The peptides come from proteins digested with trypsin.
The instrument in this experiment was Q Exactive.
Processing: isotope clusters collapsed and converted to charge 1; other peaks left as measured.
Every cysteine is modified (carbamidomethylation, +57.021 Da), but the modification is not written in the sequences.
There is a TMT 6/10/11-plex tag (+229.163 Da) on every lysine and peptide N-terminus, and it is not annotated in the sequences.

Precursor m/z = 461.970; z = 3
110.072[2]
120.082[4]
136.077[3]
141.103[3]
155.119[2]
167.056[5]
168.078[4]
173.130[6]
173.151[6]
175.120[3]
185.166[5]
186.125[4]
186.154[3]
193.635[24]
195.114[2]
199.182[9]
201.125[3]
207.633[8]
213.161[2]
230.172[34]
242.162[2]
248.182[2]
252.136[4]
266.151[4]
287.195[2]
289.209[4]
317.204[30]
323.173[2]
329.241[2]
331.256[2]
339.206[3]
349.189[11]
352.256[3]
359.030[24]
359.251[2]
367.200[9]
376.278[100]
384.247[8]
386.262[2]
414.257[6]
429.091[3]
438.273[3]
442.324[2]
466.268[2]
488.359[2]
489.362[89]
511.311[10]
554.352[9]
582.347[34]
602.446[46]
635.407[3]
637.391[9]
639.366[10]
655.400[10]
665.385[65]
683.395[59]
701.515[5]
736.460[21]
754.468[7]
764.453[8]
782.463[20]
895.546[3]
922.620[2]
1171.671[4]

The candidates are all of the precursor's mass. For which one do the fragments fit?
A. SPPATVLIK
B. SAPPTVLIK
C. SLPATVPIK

A: SPPATVLIK. A count of matched b and y ions gives 11 for A, 9 for B and 4 for C.

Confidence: confident, 99%
Peaks accounted for:
int. TV-CO 173.13
int. VL-CO 185.17
int. PP 195.11
int. TV 201.13
int. VL 213.16
cleaved tag 230.17
int. PPA 266.15
a1 289.21
b1 317.20
y1-NH3 359.25
int. PPAT 367.20
y1 376.28
a2 386.26
b2 414.26
int. PPATV 466.27
y2 489.36
b3 511.31
a4 554.35
b4 582.35
y3 602.45
a5 655.40
b5-H2O 665.39
b5 683.40
y4 701.52
a6 754.47
b6-H2O 764.45
b6 782.46
b7 895.55